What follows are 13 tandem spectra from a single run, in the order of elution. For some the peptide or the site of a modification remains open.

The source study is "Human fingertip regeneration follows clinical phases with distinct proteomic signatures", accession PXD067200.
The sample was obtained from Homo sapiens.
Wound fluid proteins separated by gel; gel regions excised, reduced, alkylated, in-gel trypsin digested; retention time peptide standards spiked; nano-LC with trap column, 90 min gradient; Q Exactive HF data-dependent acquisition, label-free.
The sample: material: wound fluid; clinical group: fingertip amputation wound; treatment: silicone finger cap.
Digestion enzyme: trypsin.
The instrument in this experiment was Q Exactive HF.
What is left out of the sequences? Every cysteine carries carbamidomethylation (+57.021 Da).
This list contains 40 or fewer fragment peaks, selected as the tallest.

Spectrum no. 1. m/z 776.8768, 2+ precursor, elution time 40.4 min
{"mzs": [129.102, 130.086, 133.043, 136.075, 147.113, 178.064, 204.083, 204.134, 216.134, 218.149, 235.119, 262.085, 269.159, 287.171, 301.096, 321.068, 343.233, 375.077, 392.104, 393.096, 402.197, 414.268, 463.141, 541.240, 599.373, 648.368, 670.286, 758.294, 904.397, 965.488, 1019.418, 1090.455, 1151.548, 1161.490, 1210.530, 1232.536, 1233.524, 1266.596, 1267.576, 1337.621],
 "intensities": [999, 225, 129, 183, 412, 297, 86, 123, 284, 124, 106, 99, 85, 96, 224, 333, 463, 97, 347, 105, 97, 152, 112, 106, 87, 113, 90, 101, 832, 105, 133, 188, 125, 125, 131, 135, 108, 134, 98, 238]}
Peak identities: no ion series assigned
Proposed peptides: not identified

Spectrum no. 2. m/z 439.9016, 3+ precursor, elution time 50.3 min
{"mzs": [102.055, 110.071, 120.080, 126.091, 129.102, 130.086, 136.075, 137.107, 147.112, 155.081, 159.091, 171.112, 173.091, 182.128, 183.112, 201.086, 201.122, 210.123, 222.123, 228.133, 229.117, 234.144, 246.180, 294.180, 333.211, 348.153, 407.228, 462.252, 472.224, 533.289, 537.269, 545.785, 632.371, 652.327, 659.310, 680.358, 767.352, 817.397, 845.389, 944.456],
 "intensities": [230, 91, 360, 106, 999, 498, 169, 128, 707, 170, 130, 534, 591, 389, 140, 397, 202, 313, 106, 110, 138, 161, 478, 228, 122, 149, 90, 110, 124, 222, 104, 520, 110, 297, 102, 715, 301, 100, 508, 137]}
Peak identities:
| m/z | ion |
|---|---|
| 129.102 | y1-H2O |
| 147.112 | y1 |
| 545.785 | y8(2+) |
| 130.086 | y1-NH3 |
| 246.180 | y2 |
| 120.080 | imm F |
| 210.123 | b2-H2O |
| 102.055 | imm E |
| 159.091 | imm W |
| 228.133 | b2 |
| 126.091 | imm K(ac)-NH3 |
| 537.269 | y8-NH3(2+) |
Proposed peptides: {"GK(+42.01)WERPFEVK": "20%", "(+42.01)-GKWERPFEVK": "15%"}
The site of the modification is ambiguous.

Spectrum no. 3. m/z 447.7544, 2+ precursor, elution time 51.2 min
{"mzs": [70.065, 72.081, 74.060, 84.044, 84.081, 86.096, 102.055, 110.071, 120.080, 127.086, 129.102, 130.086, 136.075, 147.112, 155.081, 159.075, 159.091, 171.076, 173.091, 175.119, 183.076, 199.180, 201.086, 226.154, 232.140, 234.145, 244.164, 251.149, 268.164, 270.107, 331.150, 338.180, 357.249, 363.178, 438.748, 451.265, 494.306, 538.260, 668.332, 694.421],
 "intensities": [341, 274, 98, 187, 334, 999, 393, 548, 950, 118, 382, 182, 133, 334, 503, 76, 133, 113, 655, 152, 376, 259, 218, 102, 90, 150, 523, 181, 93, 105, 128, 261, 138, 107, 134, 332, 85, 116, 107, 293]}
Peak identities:
| m/z | ion |
|---|---|
| 86.096 | imm L/I |
| 173.091 | a2 |
| 110.071 | imm H |
| 244.164 | y2 |
| 102.055 | a1 |
| 129.102 | y1-H2O |
| 183.076 | b2-H2O |
| 70.065 | imm P |
| 84.081 | imm K-NH3 |
| 147.112 | y1 |
| 451.265 | int SLHL |
| 694.421 | y6 |
| 338.180 | int SLH |
| 201.086 | b2 |
| 130.086 | y1-NH3 |
| 251.149 | int LH |
| 357.249 | y3 |
| 438.748 | p-H2O(2+) |
| 538.260 | b5 |
| 270.107 | b3-H2O |
| 226.154 | y2-H2O |
| 494.306 | y4 |
| 159.075 | int AS |
Proposed peptides: {"(+42.01)-SASLHLPK": "90%"}
Error: -3.1 ppm

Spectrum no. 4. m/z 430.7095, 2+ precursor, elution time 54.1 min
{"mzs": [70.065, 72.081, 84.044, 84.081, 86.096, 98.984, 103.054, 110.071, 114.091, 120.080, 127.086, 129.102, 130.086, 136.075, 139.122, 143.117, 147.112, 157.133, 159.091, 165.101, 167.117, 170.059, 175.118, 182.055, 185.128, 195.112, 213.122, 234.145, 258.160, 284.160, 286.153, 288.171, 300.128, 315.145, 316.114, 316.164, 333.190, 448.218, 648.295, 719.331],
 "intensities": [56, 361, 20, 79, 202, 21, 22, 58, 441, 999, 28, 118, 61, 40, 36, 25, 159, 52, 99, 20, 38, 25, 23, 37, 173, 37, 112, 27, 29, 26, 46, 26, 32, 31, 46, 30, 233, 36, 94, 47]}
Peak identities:
| m/z | ion |
|---|---|
| 114.091 | a1 |
| 72.081 | imm V |
| 333.190 | y2 |
| 185.128 | a2 |
| 147.112 | y1 |
| 129.102 | y1-H2O |
| 213.122 | b2 |
| 159.091 | imm W |
| 648.295 | y5 |
| 84.081 | imm K-NH3 |
| 130.086 | y1-NH3 |
| 719.331 | y6 |
| 316.114 | int AED |
| 195.112 | b2-H2O |
| 448.218 | y3 |
| 316.164 | y2-NH3 |
| 284.160 | b3 |
| 84.044 | imm E-H2O |
Proposed peptides: {"(+42.01)-VAAEDWK": "90%"}
Error: -3.6 ppm

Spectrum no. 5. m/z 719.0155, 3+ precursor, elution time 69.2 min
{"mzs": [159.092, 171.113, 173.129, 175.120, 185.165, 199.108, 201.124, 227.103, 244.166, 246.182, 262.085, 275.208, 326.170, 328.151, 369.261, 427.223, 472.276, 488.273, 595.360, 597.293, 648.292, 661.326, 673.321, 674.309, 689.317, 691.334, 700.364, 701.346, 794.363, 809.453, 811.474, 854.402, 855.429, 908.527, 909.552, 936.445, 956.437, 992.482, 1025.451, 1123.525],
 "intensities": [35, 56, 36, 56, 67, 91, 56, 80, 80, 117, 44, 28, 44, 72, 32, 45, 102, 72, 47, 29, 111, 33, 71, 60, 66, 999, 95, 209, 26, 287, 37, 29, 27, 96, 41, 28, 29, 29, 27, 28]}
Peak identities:
| m/z | ion |
|---|---|
| 246.182 | y2 |
| 472.276 | y4 |
| 199.108 | b2 |
| 328.151 | b3 |
| 171.113 | a2 |
| 427.223 | b4 |
| 956.437 | y8 |
Proposed peptides: {"TPEVTCVVVDVSH(+15.99)EDPEVK": "20%", "TPEVTCVVVDVSHEDP(+15.99)EVK": "15%"}
The site of the modification is ambiguous.

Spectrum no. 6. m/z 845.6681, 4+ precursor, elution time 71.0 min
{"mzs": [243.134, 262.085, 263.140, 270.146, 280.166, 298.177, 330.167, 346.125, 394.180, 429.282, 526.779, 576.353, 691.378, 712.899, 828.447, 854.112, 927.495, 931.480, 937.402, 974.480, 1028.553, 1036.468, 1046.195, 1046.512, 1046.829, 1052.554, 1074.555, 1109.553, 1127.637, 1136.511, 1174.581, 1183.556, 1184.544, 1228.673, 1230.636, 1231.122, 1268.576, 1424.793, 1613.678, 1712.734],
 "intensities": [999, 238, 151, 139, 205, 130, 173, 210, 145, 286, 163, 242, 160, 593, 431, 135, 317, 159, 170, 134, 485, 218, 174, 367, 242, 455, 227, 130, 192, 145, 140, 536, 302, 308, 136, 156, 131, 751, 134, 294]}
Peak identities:
| m/z | ion |
|---|---|
| 243.134 | b2 |
| 1424.793 | y13 |
| 712.899 | y13(2+) |
| 1028.553 | y9 |
| 828.447 | y7 |
| 927.495 | y8 |
| 1228.673 | y11 |
| 429.282 | y4 |
| 576.353 | y5 |
| 346.125 | int ESE |
| 280.166 | y5-NH3(2+) |
| 1127.637 | y10 |
| 1046.195 | y29(3+) |
| 330.167 | b3 |
| 691.378 | y6 |
| 1230.636 | y23(2+) |
| 298.177 | int PVT |
| 1109.553 | y21(2+) |
Proposed peptides: {"LESEETMVLEAHDAQGDVPVTVTVHDFPGKK via the M+1 peak": "60%", "LESEETMVLEAHDAQ(+0.98)GDVPVTVTVHDFPGKK": "25%"}
A deamidated peptide is hard to tell from a heavier isotope of the unmodified one.

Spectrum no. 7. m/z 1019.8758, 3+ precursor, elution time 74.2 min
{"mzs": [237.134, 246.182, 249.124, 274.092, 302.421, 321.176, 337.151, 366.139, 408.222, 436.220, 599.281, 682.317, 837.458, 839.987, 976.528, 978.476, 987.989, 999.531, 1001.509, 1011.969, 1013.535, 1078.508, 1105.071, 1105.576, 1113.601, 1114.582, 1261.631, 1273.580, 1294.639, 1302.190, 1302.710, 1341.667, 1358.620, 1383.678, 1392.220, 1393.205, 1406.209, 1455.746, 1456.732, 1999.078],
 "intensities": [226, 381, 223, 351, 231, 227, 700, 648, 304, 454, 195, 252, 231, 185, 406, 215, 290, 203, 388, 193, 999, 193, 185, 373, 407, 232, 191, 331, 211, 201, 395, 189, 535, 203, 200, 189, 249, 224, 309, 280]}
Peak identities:
| m/z | ion |
|---|---|
| 337.151 | b3-H2O |
| 436.220 | b4-H2O |
| 1302.710 | y22(2+) |
| 1105.576 | y19-NH3(2+) |
| 682.317 | int PPSRDE |
| 1455.746 | y25-H2O(2+) |
| 1383.678 | b12 |
| 599.281 | b5-H2O |
| 1105.071 | y19-H2O(2+) |
Proposed peptides: {"EPQVYTLPPSRDELTKNQVSLTCLVK(+42.01)": "20%", "EPQVYTLPPSRDELTK(+42.01)NQVSLTCLVK": "15%"}
The site of the modification is ambiguous.

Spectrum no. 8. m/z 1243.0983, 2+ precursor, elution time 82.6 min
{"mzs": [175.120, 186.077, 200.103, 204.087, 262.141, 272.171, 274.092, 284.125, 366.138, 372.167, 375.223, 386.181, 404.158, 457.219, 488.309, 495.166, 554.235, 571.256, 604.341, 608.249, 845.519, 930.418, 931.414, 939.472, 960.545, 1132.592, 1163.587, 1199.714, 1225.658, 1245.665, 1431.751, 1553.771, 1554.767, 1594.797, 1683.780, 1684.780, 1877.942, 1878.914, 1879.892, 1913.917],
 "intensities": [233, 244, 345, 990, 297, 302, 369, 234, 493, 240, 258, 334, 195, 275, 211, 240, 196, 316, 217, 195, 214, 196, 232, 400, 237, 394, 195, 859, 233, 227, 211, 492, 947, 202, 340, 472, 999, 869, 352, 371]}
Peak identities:
| m/z | ion |
|---|---|
| 1877.942 | y16 |
| 939.472 | y16(2+) |
| 1132.592 | y10 |
| 495.166 | b4 |
| 960.545 | y8 |
| 284.125 | int PGE |
| 175.120 | y1 |
| 1245.665 | y11 |
| 604.341 | y5 |
| 845.519 | y7 |
| 1431.751 | y12 |
| 1594.797 | y13 |
| 608.249 | b5 |
Proposed peptides: {"NYCGLPGEYWLGN(+0.98)DKISQLTR": "98%"}
Error: +3.1 ppm

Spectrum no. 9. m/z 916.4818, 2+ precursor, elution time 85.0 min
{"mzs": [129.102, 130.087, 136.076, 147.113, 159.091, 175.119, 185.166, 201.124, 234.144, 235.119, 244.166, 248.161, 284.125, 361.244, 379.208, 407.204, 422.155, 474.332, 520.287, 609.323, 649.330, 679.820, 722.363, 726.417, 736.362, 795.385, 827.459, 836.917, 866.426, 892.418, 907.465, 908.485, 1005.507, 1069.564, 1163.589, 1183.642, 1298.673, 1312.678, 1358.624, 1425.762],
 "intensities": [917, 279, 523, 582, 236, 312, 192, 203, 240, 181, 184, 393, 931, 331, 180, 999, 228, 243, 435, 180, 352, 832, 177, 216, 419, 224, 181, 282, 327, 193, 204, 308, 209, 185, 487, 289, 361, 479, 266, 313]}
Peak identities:
| m/z | ion |
|---|---|
| 407.204 | b3 |
| 129.102 | y1-H2O |
| 679.820 | b11(2+) |
| 147.113 | y1 |
| 1312.678 | y11 |
| 520.287 | b4 |
| 736.362 | b12(2+) |
| 248.161 | y2 |
| 649.330 | b5 |
| 361.244 | y3 |
| 1425.762 | y12 |
| 1183.642 | y10 |
| 130.087 | y1-NH3 |
| 1358.624 | b11 |
| 474.332 | y4 |
| 726.417 | y6 |
| 1005.507 | b8 |
| 907.465 | p-H2O(2+) |
| 892.418 | b7 |
| 827.459 | y7 |
| 379.208 | a3 |
Proposed peptides: {"(+27.99)-LQHLENELTHDIITK": "85%"}
Error: +0.8 ppm

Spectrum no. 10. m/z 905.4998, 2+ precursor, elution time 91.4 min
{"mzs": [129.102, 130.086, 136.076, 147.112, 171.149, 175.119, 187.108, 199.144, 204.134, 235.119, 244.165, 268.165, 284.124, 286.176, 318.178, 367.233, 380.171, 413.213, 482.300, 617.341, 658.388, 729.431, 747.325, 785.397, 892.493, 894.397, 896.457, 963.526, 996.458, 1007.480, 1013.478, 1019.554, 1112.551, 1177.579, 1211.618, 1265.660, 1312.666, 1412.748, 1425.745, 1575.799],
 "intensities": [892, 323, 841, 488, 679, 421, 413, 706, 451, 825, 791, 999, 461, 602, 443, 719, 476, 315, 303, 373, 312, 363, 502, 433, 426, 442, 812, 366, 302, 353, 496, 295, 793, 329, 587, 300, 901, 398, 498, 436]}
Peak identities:
| m/z | ion |
|---|---|
| 268.165 | b3-H2O |
| 1312.666 | y11 |
| 129.102 | y1-H2O |
| 1112.551 | y9 |
| 367.233 | b4-H2O |
| 199.144 | b2 |
| 171.149 | a2 |
| 286.176 | b3 |
| 1211.618 | y10 |
| 1425.745 | y12 |
| 1013.478 | y8 |
| 147.112 | y1 |
| 204.134 | y2 |
| 318.178 | y3 |
| 187.108 | y2-NH3 |
| 617.341 | y5 |
| 130.086 | y1-NH3 |
| 996.458 | y8-NH3 |
Proposed peptides: {"VVSVLTVVH(+15.99)QDWLNGK": "65%"}

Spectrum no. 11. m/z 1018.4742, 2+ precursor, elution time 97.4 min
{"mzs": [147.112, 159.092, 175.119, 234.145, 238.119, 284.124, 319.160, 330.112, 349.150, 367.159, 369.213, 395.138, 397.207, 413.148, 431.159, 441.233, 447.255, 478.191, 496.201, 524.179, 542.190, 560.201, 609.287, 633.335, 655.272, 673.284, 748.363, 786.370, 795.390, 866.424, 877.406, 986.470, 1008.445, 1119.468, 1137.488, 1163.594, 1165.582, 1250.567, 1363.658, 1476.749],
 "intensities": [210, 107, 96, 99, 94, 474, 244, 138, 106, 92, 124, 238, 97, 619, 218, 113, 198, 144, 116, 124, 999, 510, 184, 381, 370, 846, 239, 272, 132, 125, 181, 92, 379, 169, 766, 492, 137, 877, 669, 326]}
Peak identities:
| m/z | ion |
|---|---|
| 542.190 | b5-H2O |
| 1250.567 | y10 |
| 673.284 | b6 |
| 1137.488 | y9 |
| 1363.658 | y11 |
| 413.148 | b4-H2O |
| 560.201 | b5 |
| 633.335 | y5 |
| 1008.445 | y8 |
| 655.272 | b6-H2O |
| 1476.749 | y12 |
| 786.370 | b7 |
| 319.160 | y3 |
| 748.363 | y6 |
| 431.159 | b4 |
| 147.112 | y1 |
| 447.255 | y4 |
| 609.287 | b6-CH4SO |
| 877.406 | y7 |
| 1119.468 | y9-H2O |
| 330.112 | b3 |
| 496.201 | b5-CH4SO |
| 441.233 | int PTEL |
| 159.092 | imm W |
| 367.159 | b4-CH4SO |
| 986.470 | p-CH4SO(2+) |
Proposed peptides: {"(+27.99)-M(+15.99)GPTELLIEMEDWKGDK": "80%", "(+27.99)-MGP(+15.99)TELLIEMEDWKGDK": "5%"}
The site of the modification is ambiguous.

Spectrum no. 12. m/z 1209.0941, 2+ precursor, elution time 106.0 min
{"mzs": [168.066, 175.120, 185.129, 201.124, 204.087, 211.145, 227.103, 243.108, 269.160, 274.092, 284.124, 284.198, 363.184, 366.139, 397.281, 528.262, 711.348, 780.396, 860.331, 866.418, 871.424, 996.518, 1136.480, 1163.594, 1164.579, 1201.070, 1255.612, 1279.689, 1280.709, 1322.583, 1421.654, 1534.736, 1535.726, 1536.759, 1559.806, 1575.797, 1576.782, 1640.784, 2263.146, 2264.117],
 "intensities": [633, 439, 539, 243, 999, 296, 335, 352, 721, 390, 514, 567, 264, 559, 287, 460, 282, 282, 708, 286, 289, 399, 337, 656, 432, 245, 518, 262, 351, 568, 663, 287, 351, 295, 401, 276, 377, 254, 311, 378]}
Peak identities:
| m/z | ion |
|---|---|
| 269.160 | y2 |
| 860.331 | b7 |
| 1421.654 | b12 |
| 1322.583 | b11 |
| 528.262 | y4 |
| 996.518 | y8 |
| 1136.480 | b9 |
| 1534.736 | b13 |
| 866.418 | y7-NH3 |
Proposed peptides: {"RMPCAEDYLSVVLNQLCVLH": "90%"}
Error: +1.4 ppm

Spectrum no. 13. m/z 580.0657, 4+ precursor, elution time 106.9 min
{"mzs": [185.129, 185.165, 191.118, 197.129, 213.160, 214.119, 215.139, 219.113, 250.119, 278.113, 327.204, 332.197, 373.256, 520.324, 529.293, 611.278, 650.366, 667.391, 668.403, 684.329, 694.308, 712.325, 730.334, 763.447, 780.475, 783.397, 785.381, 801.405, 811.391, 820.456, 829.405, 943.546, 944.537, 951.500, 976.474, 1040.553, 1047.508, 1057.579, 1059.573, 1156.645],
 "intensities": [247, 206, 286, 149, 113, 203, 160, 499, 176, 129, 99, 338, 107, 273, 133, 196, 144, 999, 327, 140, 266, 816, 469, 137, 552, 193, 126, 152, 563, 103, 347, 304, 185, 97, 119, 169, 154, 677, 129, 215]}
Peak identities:
| m/z | ion |
|---|---|
| 712.325 | b6-H2O |
| 1057.579 | b17(2+) |
| 811.391 | b7-H2O |
| 730.334 | b6 |
| 829.405 | b7 |
| 332.197 | int FAL |
| 668.403 | y5 |
| 611.278 | b5-H2O |
| 215.139 | a2 |
| 1047.508 | b9 |
| 801.405 | a7 |
| 976.474 | b8 |
| 327.204 | int LVN |
Proposed peptides: {"ELDRDTVFALVNYIFFK(+42.05)GK": "35%"}